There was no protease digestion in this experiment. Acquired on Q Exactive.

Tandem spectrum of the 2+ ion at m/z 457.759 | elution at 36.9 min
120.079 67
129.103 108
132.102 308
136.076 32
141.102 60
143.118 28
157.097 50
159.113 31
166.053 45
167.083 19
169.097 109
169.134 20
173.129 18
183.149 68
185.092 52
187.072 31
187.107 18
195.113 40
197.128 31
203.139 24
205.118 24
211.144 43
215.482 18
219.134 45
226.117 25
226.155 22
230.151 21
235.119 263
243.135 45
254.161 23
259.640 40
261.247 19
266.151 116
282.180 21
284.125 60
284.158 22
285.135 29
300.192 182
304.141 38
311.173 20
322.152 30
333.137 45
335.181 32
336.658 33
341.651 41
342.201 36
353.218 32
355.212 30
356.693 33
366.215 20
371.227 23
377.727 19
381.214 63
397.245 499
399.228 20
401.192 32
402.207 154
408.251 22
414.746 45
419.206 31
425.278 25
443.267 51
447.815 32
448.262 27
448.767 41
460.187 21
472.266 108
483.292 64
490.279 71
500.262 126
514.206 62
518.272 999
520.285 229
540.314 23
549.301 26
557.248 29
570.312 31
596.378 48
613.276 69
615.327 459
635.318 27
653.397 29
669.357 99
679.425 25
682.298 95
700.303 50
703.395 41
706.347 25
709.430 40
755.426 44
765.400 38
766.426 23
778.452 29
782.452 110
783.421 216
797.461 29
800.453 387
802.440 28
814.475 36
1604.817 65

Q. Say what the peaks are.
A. 132.102 (y1); 203.139 (y2); 300.192 (y3); 397.245 (y4); 235.119 (b2); 322.152 (b3); 419.206 (b4); 518.272 (b5); 259.640 (b5^2+); 615.327 (b6); 356.693 (b7^2+); 783.421 (b8); 282.180 (y3-H2O); 304.141 (b3-H2O); 401.192 (b4-H2O); 500.262 (b5-H2O); 765.400 (b8-H2O); 490.279 (a5); 755.426 (a8); 141.102 (int PA-CO); 157.097 (int PS-CO); 167.083 (int PS-H2O); 169.097 (int PA); 169.134 (int PV-CO); 185.092 (int PS); 195.113 (int PP); 197.128 (int PV); 266.151 (int PPA); 381.214 (int PSPV)

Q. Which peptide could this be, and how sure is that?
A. HPSPVPPAL (confidence 99%)

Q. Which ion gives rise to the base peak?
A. The peak at m/z 518.272 is b5: the first 5 residues (HPSPV), charge 1+.

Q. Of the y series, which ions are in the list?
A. y1, y2, y3 and y4.

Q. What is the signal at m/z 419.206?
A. The annotation at m/z 419.206 is b4, which stands for the first 4 residues (HPSP), charge 1+.

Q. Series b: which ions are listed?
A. b2, b3, b4, b5, b6, b7 and b8.